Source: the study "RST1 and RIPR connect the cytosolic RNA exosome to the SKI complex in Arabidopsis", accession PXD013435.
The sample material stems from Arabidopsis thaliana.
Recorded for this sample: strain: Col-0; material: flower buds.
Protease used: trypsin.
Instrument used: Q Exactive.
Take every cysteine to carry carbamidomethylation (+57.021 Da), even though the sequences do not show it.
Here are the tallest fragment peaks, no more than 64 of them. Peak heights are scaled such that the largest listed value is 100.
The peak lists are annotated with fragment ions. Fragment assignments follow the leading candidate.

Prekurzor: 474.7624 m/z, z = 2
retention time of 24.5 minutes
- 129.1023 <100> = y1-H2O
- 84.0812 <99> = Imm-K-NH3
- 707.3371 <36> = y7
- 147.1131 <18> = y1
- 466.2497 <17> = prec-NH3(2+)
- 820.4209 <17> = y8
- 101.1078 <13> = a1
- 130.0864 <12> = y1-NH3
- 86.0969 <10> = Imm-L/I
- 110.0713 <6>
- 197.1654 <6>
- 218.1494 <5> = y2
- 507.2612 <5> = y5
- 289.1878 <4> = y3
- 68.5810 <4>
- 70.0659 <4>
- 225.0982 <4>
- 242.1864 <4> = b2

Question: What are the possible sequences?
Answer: {"KLAEMSAAK": 0.99}